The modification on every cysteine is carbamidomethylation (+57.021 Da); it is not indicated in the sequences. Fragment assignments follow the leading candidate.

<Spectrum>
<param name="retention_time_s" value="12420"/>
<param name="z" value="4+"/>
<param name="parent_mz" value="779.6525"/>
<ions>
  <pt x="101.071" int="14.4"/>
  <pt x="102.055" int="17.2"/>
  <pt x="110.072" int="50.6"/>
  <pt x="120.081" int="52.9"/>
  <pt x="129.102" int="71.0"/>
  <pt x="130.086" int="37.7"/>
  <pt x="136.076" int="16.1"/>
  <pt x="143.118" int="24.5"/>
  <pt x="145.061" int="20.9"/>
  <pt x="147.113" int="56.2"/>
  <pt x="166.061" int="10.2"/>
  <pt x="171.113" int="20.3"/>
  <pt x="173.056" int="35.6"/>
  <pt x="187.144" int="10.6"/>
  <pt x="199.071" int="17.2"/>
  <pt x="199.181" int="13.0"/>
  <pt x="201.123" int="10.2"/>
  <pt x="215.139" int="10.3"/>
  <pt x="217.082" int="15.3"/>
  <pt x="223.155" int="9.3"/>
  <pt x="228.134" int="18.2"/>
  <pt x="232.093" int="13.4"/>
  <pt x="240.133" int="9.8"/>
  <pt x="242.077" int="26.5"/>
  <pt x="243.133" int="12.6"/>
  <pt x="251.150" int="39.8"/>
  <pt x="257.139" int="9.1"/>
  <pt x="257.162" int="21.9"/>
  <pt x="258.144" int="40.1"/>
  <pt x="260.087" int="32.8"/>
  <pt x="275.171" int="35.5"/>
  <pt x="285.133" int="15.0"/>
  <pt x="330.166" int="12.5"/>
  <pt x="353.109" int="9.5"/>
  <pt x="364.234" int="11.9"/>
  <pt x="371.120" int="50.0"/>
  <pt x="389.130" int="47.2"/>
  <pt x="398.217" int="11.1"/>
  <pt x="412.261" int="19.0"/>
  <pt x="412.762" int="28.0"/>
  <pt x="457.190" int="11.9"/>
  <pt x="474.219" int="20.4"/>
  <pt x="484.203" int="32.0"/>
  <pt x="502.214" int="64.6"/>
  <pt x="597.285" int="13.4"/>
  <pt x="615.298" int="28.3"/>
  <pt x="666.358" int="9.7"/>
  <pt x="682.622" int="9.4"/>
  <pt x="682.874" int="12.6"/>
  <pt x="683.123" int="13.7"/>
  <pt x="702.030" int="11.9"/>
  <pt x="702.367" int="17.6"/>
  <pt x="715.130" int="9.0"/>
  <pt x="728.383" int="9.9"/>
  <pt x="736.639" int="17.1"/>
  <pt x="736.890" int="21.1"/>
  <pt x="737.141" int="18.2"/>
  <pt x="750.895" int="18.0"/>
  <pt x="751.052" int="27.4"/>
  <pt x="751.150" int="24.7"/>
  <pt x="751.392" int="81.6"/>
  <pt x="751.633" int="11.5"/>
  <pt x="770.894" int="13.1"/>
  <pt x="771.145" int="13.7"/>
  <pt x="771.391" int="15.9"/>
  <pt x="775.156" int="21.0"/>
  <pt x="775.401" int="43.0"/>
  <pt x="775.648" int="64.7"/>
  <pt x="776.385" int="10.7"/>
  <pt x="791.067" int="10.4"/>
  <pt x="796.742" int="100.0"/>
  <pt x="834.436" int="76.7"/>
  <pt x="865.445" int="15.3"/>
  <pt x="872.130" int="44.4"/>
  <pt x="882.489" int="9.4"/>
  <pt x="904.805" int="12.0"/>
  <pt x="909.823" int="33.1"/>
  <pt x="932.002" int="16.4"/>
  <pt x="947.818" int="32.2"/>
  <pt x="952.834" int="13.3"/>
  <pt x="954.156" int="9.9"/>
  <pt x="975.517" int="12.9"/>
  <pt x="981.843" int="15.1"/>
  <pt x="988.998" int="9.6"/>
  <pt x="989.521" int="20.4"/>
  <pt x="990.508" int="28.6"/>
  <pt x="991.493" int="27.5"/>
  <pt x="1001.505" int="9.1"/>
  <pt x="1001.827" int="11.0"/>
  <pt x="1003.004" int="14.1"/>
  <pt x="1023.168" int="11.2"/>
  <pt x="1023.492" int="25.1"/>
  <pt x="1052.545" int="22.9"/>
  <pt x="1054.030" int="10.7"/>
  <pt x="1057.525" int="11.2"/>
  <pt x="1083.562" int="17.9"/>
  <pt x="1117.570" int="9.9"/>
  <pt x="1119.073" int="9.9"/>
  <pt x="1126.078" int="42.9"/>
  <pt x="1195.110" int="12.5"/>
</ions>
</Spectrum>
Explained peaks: 147.11 -> y1 +K | 275.17 -> y2 +Q | 1003.00 -> y16^2 | 1052.55 -> y17^2 +V | 702.03 -> y17^3 | 1126.08 -> y18^2 +F | 751.05 -> y18^3 | 796.74 -> y19^3 +H | 834.44 -> y20^3 +L | 872.13 -> y21^3 +I | 909.82 -> y22^3 +L | 952.83 -> y23^3 +E | 981.84 -> y24^3 +S | 736.64 -> y24^4 | 750.90 -> y25^4 +G | 173.06 -> b2 +DG | 260.09 -> b3 +S | 389.13 -> b4 +E | 502.21 -> b5 +L | 615.30 -> b6 +I | 728.38 -> b7 +L | 865.45 -> b8 +H | 904.81 -> b23^3 | 947.82 -> b24^3 +E | 129.10 -> y1-18 | 130.09 -> y1-17 | 257.16 -> y2-18 | 258.14 -> y2-17 | 1117.57 -> y18-17^2 | 242.08 -> b3-18 | 371.12 -> b4-18 | 484.20 -> b5-18 | 597.29 -> b6-18 | 145.06 -> a2 | 232.09 -> a3 | 474.22 -> a5 | 775.16 -> p-18^4 | 775.40 -> p-17^4 | 187.14 -> int. LT-28 | 199.07 -> int. SE-18 | 201.12 -> int. VT | 215.14 -> int. LT | 217.08 -> int. SE | 223.16 -> int. LH-28 | 243.13 -> int. EL | 251.15 -> int. LH | 257.14 -> int. HF-28 | 285.13 -> int. HF | 330.17 -> int. SEL | 364.23 -> int. ILH | 398.22 -> int. LHF | 101.07 -> imm(Q) | 102.06 -> imm(E) | 110.07 -> imm(H) | 120.08 -> imm(F) | 702.37 -> y17^3 13C | 736.89 -> y24^4 13C | 737.14 -> y24^4 13C2 | 751.15 -> y25^4 13C | 775.65 -> p-17^4 13C
Rank 1: DGSELILHFVTQCNTRLTRVLEEEQK
Certainty: probable, 90%
Molecular formula: C133H219N39O45S
Calculated mass: 3114.5768 Da
Precursor error: +1.3 ppm
Protein: Ubiquinone biosynthesis protein COQ9, mitochondrial (COQ9, O75208)
Location: 141-166
Precursor neutral mass: 3114.581 Da
Order not fixed by the main ion series: T11-E23

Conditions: Sample origin: Homo sapiens. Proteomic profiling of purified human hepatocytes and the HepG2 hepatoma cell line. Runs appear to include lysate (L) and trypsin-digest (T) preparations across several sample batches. Sample details: method: Q Exactive, LC-MS/MS. Protease for the digest: trypsin. Fragmented by HCD.